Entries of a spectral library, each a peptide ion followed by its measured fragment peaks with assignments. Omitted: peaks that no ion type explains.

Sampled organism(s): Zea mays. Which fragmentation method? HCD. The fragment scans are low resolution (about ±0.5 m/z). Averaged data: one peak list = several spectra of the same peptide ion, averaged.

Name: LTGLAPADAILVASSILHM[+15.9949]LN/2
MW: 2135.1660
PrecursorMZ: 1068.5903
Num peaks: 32
187.16 190 a2
197.08 263 b2-H2O
215.12 197 b2
254.17 999 b3-H2O
272.07 882 b3
357.20 729 a4
385.18 439 b4
428.19 566 a5
438.22 339 b5-H2O
456.24 401 b5
530.17 504 y4
553.25 236 b6
624.41 200 b7
643.25 387 y5
739.46 212 b8
756.35 308 y6
810.40 204 b9
841.16 376 y16++
843.46 231 y7
923.60 200 b10
930.46 336 y8
1001.43 728 y9
1002.42 216 y9 M+1
1036.67 311 b11
1100.59 433 y10
1101.52 216 y10 M+1
1213.60 574 y11
1214.62 183 y11 M+1
1326.73 226 y12
1397.80 199 y13
1680.93 689 y16
1682.00 481 y16 M+1
How sure: almost certain

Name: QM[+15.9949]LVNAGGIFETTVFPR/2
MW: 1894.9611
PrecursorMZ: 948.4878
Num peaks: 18
276.11 262 b2
389.27 153 b3
470.32 146 b4-H2O
471.25 224 b4-NH3
585.39 109 b5-NH3
619.42 120 y5
996.59 482 y8
1109.71 140 y9
1110.63 77 y9 M+1
1166.72 300 y10
1167.72 121 y10 M+1
1223.72 915 y11
1224.74 337 y11 M+1
1294.78 439 y12
1408.83 999 y13
1409.83 485 y13 M+1
1507.93 273 y14
1508.85 192 y14 M+1
How sure: almost certain

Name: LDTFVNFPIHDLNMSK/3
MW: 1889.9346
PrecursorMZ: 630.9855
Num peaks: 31
147.18 149 y1
183.22 378 y3++
201.18 296 a2
216.19 75 y2-H2O
217.19 143 y2-NH3
229.16 329 b2
234.24 371 y2
312.27 128 b3-H2O
330.21 129 b3
365.16 91 y3
422.75 144 y7++
479.28 116 y4
527.93 437 y9++
576.38 84 b5
592.46 210 y5
601.50 257 y10++
658.53 221 y11++
690.48 133 b6
707.69 451 y12++
781.60 152 y13++
844.46 447 y7
845.53 141 y7 M+1
957.59 137 y8
1037.57 100 y9-NH3
1054.61 999 y9
1055.59 354 y9 M+1
1201.66 180 y10
1202.64 86 y10 M+1
1298.68 83 y11-NH3
1315.72 203 y11
1316.69 82 y11 M+1
How sure: almost certain

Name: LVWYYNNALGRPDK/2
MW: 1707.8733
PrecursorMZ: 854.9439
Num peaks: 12
129.31 200 y1-H2O
159.09 999 imm. W
359.25 203 y3
572.38 392 y5
685.52 262 y6
756.58 254 y7
984.64 598 y9
1024.52 71 b8
1130.70 190 y10-NH3
1147.68 878 y10
1310.73 572 y11
1311.73 321 y11 M+1
How sure: almost certain